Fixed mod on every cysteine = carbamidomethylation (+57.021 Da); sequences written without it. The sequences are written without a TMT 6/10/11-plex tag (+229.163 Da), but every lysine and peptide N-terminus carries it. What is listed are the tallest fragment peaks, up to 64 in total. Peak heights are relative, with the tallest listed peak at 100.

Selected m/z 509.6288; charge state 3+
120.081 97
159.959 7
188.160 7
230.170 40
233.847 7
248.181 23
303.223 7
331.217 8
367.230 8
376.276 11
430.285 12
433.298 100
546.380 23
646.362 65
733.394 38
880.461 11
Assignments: 376.276 is y1+ +K; 433.298 is y2+ +G; 546.380 is y3+ +I; 331.217 is b1+ +T; 430.285 is b2+ +V; 646.362 is b4+ +TN(+0.98); 733.394 is b5+ +S; 880.461 is b6+ +F; 303.223 is a1+; 120.081 is F immonium; 230.170 is cleaved tag
Possible peptides: {"TVTN(+0.98)SFTIGK": 0.98}
Mods: deamidation on N4; Formula: C63[13C]8H117N13[15N]2O21; Calculated monoisotopic mass: 1525.8758 Da; Precursor mass error: -7.3 ppm; Matched intensity: 89%; Source protein: Fatty acid-binding protein 10-A, liver basic (fabp10a, Q9I8L5); Location: 58-67; Organism: Danio rerio; Neutral mass: 1525.865 Da

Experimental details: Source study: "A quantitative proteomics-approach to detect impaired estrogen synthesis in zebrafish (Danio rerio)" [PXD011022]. The sample analysed here came from Danio rerio. Conditions of this sample: material: liver; time: 21 days exposure. The digest was prepared with trypsin. Tandem mass spectra were obtained on Q Exactive.